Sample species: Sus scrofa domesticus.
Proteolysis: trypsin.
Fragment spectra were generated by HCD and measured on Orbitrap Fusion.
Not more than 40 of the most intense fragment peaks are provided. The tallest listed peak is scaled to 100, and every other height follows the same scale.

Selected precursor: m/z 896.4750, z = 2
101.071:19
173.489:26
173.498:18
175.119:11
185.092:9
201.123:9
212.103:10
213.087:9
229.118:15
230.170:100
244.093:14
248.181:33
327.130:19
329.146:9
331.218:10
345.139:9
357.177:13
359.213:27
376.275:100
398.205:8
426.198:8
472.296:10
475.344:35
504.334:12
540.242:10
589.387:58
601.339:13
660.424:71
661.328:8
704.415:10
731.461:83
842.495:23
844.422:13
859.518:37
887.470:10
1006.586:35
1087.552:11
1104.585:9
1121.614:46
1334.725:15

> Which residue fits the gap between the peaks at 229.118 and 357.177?
The difference is 128.059, which corresponds to glutamine (Q), residue mass 128.059.

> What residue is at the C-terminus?
That is lysine (K).

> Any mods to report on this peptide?
Yes. On the peptide: a TMT 6/10/11-plex tag on K15.

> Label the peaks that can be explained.
y1 +K(+229.16) at 376.275 | y2 +V at 475.344 | y3 +N at 589.387 | y4 +A at 660.424 | y5 +A at 731.461 | y6 +Q at 859.518 | y7 +F at 1006.586 | y8 +D at 1121.614 | y11 +GGV at 1334.725 | b2 +LD at 229.118 | b3 +Q at 357.177 | y6-NH3 at 842.495 | y8-NH3 at 1104.585 | a2 at 201.123 | precursor-H2O++ at 887.470 | internal DQ at 244.093 | internal DQT-H2O at 327.130 | internal GGVD at 329.146 | internal DQT at 345.139 | Q immonium at 101.071 | whole tag at 230.170

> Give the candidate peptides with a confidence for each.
{"LDQTGGVDFQAANVK(+229.16)": "99%"}

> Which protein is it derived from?
Titin (A0A480SN35), residues 6945 to 6959 (shared; other genes: 18).

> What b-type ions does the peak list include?
b2 and b3.

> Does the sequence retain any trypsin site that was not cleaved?
Zero.